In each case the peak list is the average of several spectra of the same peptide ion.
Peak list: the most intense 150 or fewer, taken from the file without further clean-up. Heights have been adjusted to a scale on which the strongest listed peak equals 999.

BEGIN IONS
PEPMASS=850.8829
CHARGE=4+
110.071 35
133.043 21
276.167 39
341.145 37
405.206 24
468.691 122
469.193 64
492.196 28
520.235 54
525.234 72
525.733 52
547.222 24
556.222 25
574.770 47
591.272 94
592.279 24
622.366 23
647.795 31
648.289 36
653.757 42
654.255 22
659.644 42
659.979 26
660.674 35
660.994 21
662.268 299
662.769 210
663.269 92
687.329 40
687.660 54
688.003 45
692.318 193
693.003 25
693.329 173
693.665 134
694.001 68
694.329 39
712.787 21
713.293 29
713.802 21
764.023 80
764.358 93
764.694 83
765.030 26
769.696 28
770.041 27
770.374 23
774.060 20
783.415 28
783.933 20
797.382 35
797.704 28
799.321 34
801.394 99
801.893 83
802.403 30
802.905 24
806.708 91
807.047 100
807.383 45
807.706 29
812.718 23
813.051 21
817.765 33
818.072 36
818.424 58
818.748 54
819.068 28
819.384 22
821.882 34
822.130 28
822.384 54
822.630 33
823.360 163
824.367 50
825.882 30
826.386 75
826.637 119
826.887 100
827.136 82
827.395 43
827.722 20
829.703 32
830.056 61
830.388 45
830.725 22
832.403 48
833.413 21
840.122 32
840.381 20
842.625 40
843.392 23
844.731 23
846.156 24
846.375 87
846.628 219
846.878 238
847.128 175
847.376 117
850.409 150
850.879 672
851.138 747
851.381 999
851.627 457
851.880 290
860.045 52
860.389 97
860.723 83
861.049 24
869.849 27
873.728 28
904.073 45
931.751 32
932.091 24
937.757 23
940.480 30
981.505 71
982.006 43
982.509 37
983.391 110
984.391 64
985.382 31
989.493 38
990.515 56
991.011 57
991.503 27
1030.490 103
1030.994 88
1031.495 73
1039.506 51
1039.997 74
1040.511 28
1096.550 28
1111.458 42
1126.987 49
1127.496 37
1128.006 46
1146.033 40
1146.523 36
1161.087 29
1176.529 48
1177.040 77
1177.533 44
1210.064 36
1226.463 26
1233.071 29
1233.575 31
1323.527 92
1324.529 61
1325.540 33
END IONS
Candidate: (itraq4)-S(ph)QEMVHLVNK(itraq4)EPSETPDQC(cam)MTADETR
Estimated probability: 99%
Modifications: an iTRAQ 4-plex tag on the N-terminus, phosphorylation on S1, an iTRAQ 4-plex tag on K10 and carbamidomethylation on C19; Chemical formula: C130[13C]6H223N38[15N]2O53PS3; Monoisotopic mass: 3399.5026 Da; Matched intensity: 75%; From protein: CD44 antigen (Cd44, P15379)
Annotated peaks: y(2) at 276.167 | y(3) at 405.206 | y(4) at 520.235 | y(5) at 591.272 | y(6) at 692.318 | y(7) at 823.360 | y(8) at 983.391 | y(8)^2 at 492.196 | y(9) at 1111.458 | y(9)^2 at 556.222 | y(10) at 1226.463 | y(11) at 1323.527 | y(11)^2 at 662.268 | y(12)^2 at 712.787 | y(18)^2 at 1126.987 | y(19)^2 at 1176.529 | y(20)^2 at 1233.071 | y(20)^3 at 822.384 | y(25)^3 at 1030.490 | b(5) at 799.321 | b(6)^2 at 468.691 | b(7)^2 at 525.234 | b(8)^2 at 574.770 | b(11)^2 at 832.403 | b(14)^3 at 659.644 | b(15)^2 at 1039.506 | b(17)^3 at 764.023 | b(18)^3 at 806.708 | b(19)^3 at 860.045 | y(9)-H2O^2 at 547.222 | y(11)-NH3^2 at 653.757 | b(11)-H3PO4^2 at 783.415 | b(15)-H3PO4^2 at 990.515 | b(17)-H3PO4^2 at 1096.550 | precursor-H3PO4^4 at 826.386 | precursor-H2O^4 at 846.375 | precursor-NH3^4 at 846.628 | precursor^4 at 850.879 | PDQ internal at 341.145 | H immonium at 110.071 | C(cam) immonium at 133.043 | b(6)^2 isotope at 469.193 | b(7)^2 isotope at 525.733 | y(5) isotope at 592.279 | y(11)-NH3^2 isotope at 654.255 | b(14)^3 isotope at 659.979 | y(11)^2 isotope at 662.769 | y(11)^2 2nd isotope at 663.269 | y(6) isotope at 693.329 | y(6) 2nd isotope at 694.329 | y(12)^2 isotope at 713.293 | y(12)^2 2nd isotope at 713.802 | b(17)^3 isotope at 764.358 | b(17)^3 2nd isotope at 764.694 | b(17)^3 3rd isotope at 765.030 | b(18)^3 isotope at 807.047 | b(18)^3 2nd isotope at 807.383 | b(18)^3 3rd isotope at 807.706 | y(7) isotope at 824.367 | precursor-H3PO4^4 isotope at 826.637 | precursor-H3PO4^4 2nd isotope at 826.887 | precursor-H3PO4^4 3rd isotope at 827.136 | precursor-NH3^4 isotope at 846.878 | precursor-NH3^4 2nd isotope at 847.128 | precursor-NH3^4 3rd isotope at 847.376 | precursor^4 isotope at 851.138 | precursor^4 2nd isotope at 851.381 | precursor^4 3rd isotope at 851.627 | b(19)^3 isotope at 860.389 | b(19)^3 2nd isotope at 860.723 | b(19)^3 3rd isotope at 861.049 | y(8) isotope at 984.391 | y(8) 2nd isotope at 985.382 | b(15)-H3PO4^2 isotope at 991.011 | b(15)-H3PO4^2 2nd isotope at 991.503 | b(15)^2 isotope at 1039.997 | b(15)^2 2nd isotope at 1040.511 | y(18)^2 isotope at 1127.496 | y(18)^2 2nd isotope at 1128.006 | y(19)^2 isotope at 1177.040 | y(19)^2 2nd isotope at 1177.533 | y(20)^2 isotope at 1233.575 | y(11) isotope at 1324.529 | y(11) 2nd isotope at 1325.540

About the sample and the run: The biological material was derived from Mus musculus. Peptides were fragmented with HCD.